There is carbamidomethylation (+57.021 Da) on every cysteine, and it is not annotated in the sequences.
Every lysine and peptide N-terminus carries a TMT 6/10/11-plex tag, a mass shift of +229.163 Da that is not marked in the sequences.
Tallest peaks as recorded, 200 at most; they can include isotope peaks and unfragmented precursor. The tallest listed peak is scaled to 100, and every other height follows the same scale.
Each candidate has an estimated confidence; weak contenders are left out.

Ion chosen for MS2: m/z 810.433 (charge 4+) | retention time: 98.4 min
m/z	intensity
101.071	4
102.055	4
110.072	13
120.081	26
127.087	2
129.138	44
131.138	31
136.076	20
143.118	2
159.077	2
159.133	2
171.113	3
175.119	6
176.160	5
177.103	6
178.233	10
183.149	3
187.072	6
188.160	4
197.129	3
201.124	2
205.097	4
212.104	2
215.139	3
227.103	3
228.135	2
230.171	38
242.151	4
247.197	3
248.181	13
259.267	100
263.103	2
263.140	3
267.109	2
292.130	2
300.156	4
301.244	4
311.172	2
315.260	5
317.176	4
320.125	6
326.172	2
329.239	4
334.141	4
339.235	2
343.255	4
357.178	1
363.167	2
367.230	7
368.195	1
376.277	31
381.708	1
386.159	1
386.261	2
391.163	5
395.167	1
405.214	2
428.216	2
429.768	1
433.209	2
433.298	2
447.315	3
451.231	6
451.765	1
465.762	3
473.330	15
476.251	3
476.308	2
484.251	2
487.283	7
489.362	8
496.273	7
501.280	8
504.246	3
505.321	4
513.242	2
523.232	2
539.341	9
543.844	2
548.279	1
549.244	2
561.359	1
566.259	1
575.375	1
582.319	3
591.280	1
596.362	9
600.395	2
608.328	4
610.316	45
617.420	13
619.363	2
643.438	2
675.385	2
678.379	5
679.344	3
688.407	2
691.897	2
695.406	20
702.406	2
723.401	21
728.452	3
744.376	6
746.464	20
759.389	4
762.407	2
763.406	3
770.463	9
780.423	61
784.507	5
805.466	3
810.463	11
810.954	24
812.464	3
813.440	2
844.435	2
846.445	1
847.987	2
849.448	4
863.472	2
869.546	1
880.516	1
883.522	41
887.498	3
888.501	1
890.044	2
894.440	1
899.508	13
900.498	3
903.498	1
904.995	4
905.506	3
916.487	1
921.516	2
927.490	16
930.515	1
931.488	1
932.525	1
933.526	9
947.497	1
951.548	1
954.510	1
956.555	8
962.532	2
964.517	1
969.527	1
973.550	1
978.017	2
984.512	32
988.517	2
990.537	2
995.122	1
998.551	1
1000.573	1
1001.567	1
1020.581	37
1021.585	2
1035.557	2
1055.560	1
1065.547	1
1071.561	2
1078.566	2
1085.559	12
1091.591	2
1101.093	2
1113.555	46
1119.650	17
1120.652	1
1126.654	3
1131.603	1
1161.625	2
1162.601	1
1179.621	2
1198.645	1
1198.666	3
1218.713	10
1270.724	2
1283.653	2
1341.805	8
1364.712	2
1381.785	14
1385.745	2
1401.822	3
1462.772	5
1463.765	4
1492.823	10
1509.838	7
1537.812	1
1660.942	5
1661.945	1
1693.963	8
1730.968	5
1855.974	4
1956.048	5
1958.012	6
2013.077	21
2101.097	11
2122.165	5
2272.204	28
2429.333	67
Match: HENIGFGEIGFDALQYVVHHEQLK (prob. 0.99)
PTMs: only the fixed ones; Formula: C143[13C]8H226N36[15N]2O41; Calculated monoisotopic mass: 3237.6977 Da; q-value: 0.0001; Neutral mass: 3237.703 Da
Peak labels: 376.277 -> y1 +K, 489.362 -> y2 +L, 617.420 -> y3 +Q, 746.464 -> y4 +E, 883.522 -> y5 +H, 1020.581 -> y6 +H, 1119.650 -> y7 +V, 1218.713 -> y8 +V, 1381.785 -> y9 +Y, 1509.838 -> y10 +Q, 1693.963 -> y12 +AL, 904.995 -> y13²⁺ +D, 1956.048 -> y14 +F, 2013.077 -> y15 +G, 367.230 -> b1 +H, 496.273 -> b2 +E, 610.316 -> b3 +N, 723.401 -> b4 +I, 780.423 -> b5 +G, 927.490 -> b6 +F, 984.512 -> b7 +G, 1113.555 -> b8 +E, 1283.653 -> b10 +IG, 600.395 -> y3-NH3, 728.452 -> y4-H2O, 1492.823 -> y10-NH3, 969.527 -> y14-H2O²⁺, 762.407 -> b5-H2O, 381.708 -> b5-H2O²⁺, 484.251 -> b7-NH3²⁺, 548.279 -> b8-H2O²⁺, 339.235 -> a1, 582.319 -> a3, 695.406 -> a4, 1085.559 -> a8, 143.118 -> internal-IG-CO, 159.077 -> internal-GE-CO, 171.113 -> internal-IG, 177.103 -> internal-GF-CO, 187.072 -> internal-GE, 205.097 -> internal-GF, 228.135 -> internal-NI, 242.151 -> internal-LQ, 263.103 -> internal-FD, 263.140 -> internal-YV, 267.109 -> internal-HE, 292.130 -> internal-QY, 300.156 -> internal-GEI, 320.125 -> internal-GFD, 334.141 -> internal-FGE, 357.178 -> internal-ENI, 391.163 -> internal-GFGE, 395.167 -> internal-HEQ, 405.214 -> internal-LQY, 428.216 -> internal-DALQ, 433.209 -> internal-IGFD, 476.251 -> internal-ALQY, 101.071 -> imm(Q), 102.055 -> imm(E), 110.072 -> imm(H), 120.081 -> imm(F), 136.076 -> imm(Y), 230.171 -> cleaved tag, 129.138 -> tag reporter, 131.138 -> tag reporter, 1021.585 -> y6 iso1, 1120.652 -> y7 iso1
Probable co-eluting peptide: IPSGSVYIDGSGIGDIGNIVLR/3 at m/z 811.12, with 175.119 -> y1, 770.463 -> b6, 784.507 -> y7, 933.526 -> b7, 956.555 -> y9, 1126.654 -> y11, 1385.745 -> y14

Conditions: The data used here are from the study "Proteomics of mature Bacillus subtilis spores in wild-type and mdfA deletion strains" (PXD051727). Material from Bacillus subtilis PY79 was analysed. The sample: strain: PY79; material: mature spores; extract: high pH reversed-phase peptide fraction; fraction: 5. Enzymatic digestion was performed using trypsin. Mass spectrometer used: Orbitrap Fusion.